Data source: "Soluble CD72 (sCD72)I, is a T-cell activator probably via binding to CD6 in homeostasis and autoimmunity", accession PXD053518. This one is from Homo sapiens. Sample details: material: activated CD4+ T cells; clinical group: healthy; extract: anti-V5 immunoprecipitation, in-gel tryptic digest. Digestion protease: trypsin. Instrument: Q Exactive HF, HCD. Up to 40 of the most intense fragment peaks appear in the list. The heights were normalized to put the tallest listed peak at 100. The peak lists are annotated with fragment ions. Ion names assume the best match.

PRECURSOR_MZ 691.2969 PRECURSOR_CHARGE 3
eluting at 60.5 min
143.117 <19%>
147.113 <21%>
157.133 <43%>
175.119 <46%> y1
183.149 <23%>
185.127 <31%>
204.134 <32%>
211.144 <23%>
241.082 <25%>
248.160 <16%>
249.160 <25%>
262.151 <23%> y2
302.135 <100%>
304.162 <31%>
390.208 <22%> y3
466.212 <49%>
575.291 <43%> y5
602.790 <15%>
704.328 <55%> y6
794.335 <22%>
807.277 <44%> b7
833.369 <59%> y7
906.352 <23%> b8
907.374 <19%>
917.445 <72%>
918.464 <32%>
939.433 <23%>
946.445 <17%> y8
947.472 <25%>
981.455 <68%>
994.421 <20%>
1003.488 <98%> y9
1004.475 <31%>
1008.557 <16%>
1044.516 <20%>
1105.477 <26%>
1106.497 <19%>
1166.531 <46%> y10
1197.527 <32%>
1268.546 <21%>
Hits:
#1 M[+15.9949]ATDEENVYGLEENAQSR, probability 99%
Mods: oxidation on M1 | Chemical formula: C83H130N24O36S | Error: -5.4 ppm | Cleavages seen: 10 of 17 | From protein: GTPase IMAP family member 1 (GIMAP1, Q8WWP7) | Location: 6-23 | Protein's organism: Homo sapiens | Residues the ladder does not order: M1-N7, N14-A15